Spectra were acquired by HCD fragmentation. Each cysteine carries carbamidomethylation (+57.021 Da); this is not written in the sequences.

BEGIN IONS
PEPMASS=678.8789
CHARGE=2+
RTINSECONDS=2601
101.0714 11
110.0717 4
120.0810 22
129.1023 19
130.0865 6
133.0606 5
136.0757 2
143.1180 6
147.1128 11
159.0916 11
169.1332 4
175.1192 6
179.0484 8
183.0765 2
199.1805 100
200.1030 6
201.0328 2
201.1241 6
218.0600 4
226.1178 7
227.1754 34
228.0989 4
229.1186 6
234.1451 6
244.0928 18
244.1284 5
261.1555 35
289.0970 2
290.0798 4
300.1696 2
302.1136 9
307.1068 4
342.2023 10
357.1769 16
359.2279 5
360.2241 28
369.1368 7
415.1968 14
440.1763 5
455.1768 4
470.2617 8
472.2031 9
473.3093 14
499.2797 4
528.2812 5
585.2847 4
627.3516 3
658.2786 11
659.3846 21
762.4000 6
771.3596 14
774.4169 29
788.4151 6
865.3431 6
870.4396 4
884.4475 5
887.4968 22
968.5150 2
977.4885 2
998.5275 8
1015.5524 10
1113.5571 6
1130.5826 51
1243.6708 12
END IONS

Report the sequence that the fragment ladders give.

A neutral mass of 1355.743 Da follows from the precursor at m/z 678.8789 with charge 2+.

y series, C-terminal end first, starting from the mass of water plus a proton (19.018):
y1 147.1128: +128.0950 = K
y2 261.1555: +114.0427 = N
y3 360.2241: +99.0686 = V
y4 473.3093: +113.0852 = L/I
y5 659.3846: +186.0753 = W
y6 774.4169: +115.0323 = D
y7 887.4968: +113.0799 = L/I
y8 1015.5524: +128.0556 = Q
y9 1130.5826: +115.0302 = D
y10 1243.6708: +113.0882 = L/I
From the end of the y ladder to the whole peptide (MH+): 113.08 = L/I

Take a proton (1.007) as the start and read the b series from the N-terminus:
b2 227.1754: +226.1681 = a gap consistent with L/I + L/I
b3 342.2023: +115.0269 = D
b4 470.2617: +128.0594 = Q
b(n) 884.4475: +414.1858 = a gap that this step does not resolve

Matched peptide: ILDQLDWIVNK. Calculated mass: 1355.745 Da. The steps do not tell L from I, so the letters chosen there are not shown by the ladders.

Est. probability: 99%
Fragment matches: {"101.0714": "imm. Q", "129.1023": "y(1)-H2O", "130.0865": "y(1)-NH3", "147.1128": "y(1)", "159.0916": "imm. W", "199.1805": "a(2)", "201.1241": "internal LD-CO", "227.1754": "b(2)", "229.1186": "internal LD", "244.0928": "internal DQ", "244.1284": "y(2)-NH3", "261.1555": "y(2)", "300.1696": "internal WI", "302.1136": "internal DW", "342.2023": "b(3)", "357.1769": "internal LDQ", "360.2241": "y(3)", "415.1968": "internal LDW", "470.2617": "b(4)", "472.2031": "internal DQLD", "473.3093": "y(4)", "499.2797": "y(8)-H2O(2+)", "528.2812": "internal LDWI", "659.3846": "y(5)", "774.4169": "y(6)", "884.4475": "b(7)", "887.4968": "y(7)", "998.5275": "y(8)-NH3", "1015.5524": "y(8)", "1113.5571": "y(9)-NH3", "1130.5826": "y(9)", "1243.6708": "y(10)"}